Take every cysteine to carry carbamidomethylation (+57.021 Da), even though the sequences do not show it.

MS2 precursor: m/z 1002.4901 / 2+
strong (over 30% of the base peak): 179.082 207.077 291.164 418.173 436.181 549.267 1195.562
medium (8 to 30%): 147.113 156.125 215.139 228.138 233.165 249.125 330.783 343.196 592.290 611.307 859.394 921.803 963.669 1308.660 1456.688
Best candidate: (+43.01)-YTQLFINNEFVDSVSGK
ID confidence: good
PTMs: carbamylation on the N-terminus; Calculated mass: 2002.9636 Da; Bonds covered: 8 of 16; Protein's organism: Nematostella vectensis; Order not fixed by the main ion series: T2-Q3, N7-V11, D12-V14, S15-G16
Explained peaks:
ion	m/z
y1	147.11
a1	179.08
b1	207.08
y3	291.16
internal TQL	343.20
b3-18	418.17
b3	436.18
b4	549.27
y6	592.29
y11	1195.56
y12	1308.66

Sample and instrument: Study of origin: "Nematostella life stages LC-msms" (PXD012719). Sample organism: Nematostella vectensis. Digestion: trypsin. Spectra from Q Exactive. Fragment m/z values are singly charged equivalents where a charge could be assigned, and as recorded otherwise.